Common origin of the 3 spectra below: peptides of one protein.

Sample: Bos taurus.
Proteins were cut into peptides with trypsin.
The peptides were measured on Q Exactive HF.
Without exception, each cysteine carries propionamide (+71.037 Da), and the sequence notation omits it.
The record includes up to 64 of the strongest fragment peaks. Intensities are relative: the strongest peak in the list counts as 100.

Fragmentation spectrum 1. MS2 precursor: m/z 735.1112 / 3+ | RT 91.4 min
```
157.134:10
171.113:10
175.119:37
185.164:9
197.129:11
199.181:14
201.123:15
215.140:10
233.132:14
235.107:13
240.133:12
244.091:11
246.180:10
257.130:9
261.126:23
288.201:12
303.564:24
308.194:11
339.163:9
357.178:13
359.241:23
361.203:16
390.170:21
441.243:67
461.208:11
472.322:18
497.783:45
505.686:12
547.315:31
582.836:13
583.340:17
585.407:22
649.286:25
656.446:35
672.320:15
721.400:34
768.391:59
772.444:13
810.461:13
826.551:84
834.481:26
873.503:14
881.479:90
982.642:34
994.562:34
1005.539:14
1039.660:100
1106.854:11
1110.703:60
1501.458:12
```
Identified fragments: internal VA 171.113 | y1 175.119 | b2-CH4SO 197.129 | a2 233.132 | b2 261.126 | y2 288.201 | y3 359.241 | b3 390.170 | b4 461.208 | y4 472.322 | y5 585.407 | y6 656.446 | b7 768.391 | y8 826.551 | b8 881.479 | y10 982.642 | b9 994.562 | y11 1039.660 | y12 1110.703
Interpretation: M[+15.9949]LEAPPLLLVAGGVGLALLALR (firm)

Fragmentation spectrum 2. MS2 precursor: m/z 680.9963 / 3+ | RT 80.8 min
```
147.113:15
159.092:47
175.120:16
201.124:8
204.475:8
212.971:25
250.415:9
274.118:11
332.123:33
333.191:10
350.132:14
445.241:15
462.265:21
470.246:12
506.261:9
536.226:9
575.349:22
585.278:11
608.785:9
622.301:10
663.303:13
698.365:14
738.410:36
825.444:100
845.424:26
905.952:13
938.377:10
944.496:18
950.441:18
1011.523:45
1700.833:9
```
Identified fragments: y1 147.113 | imm W 159.092 | y2 333.191 | y3 470.246 | b4 506.261 | y4 585.278 | b11-H2O^2 663.303 | y5 698.365 | y6 845.424 | y7 944.496 | b8 950.441
Interpretation: KYDVDTLDM[+15.9949]VFLDHWK (firm)
Further peaks fit a co-eluting peptide: DSFWSYLSTVR, 2+, precursor 680.83. Ions: y1 175.120 | b3 350.132 | y4 462.265 | y5 575.349 | y6 738.410 | y7 825.444 | y8 1011.523

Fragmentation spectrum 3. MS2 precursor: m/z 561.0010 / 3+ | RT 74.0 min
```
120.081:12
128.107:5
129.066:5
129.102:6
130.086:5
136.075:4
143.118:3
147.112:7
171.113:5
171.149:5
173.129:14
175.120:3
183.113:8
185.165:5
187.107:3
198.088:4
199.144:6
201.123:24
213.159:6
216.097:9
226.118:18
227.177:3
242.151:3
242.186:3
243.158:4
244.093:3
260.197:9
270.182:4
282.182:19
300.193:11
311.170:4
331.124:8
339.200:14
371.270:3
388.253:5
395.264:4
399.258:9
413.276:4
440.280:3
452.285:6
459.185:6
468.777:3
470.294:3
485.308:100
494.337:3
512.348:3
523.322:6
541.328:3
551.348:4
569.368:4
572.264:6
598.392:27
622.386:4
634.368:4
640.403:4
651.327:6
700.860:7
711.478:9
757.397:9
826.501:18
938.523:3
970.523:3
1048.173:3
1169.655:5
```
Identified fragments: internal GA 129.066 | y1-H2O 129.102 | y1-NH3 130.086 | internal LG-CO 143.118 | y1 147.112 | internal LG 171.113 | internal VV-CO 171.149 | a2 173.129 | b2-H2O 183.113 | internal VL-CO 185.165 | internal SQ-H2O 198.088 | internal VV 199.144 | b2 201.123 | internal VL 213.159 | internal SQ 216.097 | internal PQ 226.118 | internal II 227.177 | internal QL 242.151 | y2-H2O 242.186 | y4^2 243.158 | internal QD 244.093 | y2 260.197 | internal VLG 270.182 | b3-H2O 282.182 | b3 300.193 | internal SQD 331.124 | internal IPQ 339.200 | y3 388.253 | b4 399.258 | internal TVVL 413.276 | internal IIPQ 452.285 | y8-H2O^2 468.777 | y4 485.308 | b5-H2O 494.337 | b5 512.348 | b6-H2O 551.348 | b6 569.368 | y5 598.392 | b7-H2O 622.386 | b7 640.403 | y6 711.478 | y7 826.501 | b10 970.523 | y11 1169.655
Interpretation: VTVVLGASQDIIPQLK (firm)

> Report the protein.
Catechol O-methyltransferase (COMT, A7MBI7).

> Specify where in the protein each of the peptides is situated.
MLEAPPLLLVAGGVGLALLALR (1-22), VTVVLGASQDIIPQLK (163-178), KYDVDTLDMVFLDHWK (180-195).

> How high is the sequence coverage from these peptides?
Covered: 54 of 272 residues = 20%.